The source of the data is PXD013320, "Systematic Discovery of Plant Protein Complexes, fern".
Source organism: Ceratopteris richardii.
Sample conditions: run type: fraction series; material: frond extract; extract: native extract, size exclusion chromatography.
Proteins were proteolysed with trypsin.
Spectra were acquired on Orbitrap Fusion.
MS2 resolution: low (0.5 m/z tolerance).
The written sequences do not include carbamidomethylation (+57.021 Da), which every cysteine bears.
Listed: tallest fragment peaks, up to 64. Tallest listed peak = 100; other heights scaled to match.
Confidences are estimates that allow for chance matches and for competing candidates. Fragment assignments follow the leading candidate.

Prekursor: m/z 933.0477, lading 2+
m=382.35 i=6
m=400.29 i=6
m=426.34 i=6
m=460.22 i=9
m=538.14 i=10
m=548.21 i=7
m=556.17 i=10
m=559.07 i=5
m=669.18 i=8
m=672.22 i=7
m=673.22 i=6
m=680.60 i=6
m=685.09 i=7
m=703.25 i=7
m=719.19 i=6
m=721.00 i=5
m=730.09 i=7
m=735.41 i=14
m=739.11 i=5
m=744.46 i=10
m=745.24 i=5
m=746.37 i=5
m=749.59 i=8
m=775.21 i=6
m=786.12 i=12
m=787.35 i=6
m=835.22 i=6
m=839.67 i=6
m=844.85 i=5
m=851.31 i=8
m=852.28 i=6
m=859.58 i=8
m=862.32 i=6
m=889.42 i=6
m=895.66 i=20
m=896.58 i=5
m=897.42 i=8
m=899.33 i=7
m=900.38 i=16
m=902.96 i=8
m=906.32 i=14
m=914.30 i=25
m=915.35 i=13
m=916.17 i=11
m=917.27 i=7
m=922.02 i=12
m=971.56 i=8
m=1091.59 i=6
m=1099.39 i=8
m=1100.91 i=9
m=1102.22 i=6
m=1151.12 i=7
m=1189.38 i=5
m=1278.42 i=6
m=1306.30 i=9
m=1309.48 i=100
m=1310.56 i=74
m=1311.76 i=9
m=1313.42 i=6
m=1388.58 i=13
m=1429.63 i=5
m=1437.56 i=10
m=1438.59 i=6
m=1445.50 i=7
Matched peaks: 460.22 [y4+]; 559.07 [y5+ +V]; 672.22 [y6+ +L]; 786.12 [y7+ +N]; 899.33 [y8+ +I]; 1099.39 [y10+ +EA]; 1309.48 [y12+ +PL]; 1437.56 [y13+ +Q]; 719.19 [y13++]; 556.17 [b6+]; 1306.30 [b13+]; 538.14 [b6-H2O+]; 1388.58 [b14-NH3+]; 1310.56 [y12+ 13C]; 1438.59 [y13+ 13C]
Call: VGGTLQPLEAINLVALTR
Estimated confidence: 99%
PTMs: none | Formula: C83H145N23O25 | Calculated monoisotopic mass: 1864.0782 Da | Mass error: +1.4 ppm | Explained intensity: 42% | Bonds covered: 8 of 17 | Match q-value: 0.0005 | From protein: Jacalin-type lectin domain-containing protein (KP509_34G005700, A0A8T2QIQ0) | Location: 294-311